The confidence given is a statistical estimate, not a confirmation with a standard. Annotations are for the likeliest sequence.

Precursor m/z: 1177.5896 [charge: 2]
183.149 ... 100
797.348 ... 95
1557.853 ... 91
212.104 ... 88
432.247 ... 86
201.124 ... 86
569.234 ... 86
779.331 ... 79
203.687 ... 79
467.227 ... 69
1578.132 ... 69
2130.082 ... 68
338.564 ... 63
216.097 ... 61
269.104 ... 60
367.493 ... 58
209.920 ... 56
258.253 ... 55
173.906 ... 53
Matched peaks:
432.247: y4
1557.853: y15
216.097: b2
569.234: b5
797.348: b7
779.331: b7-18
467.227: int. DHTL
Peptide: NTDHTLDPSLLESGSEILGDLK, about even
Measured neutral mass: 2353.165 Da

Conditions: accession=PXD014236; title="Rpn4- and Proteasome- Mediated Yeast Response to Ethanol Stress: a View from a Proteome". Source organism: Saccharomyces cerevisiae. Recorded for this sample: medium: YPD. Protease for the digest: trypsin. Note that the instrument was Q Exactive HF.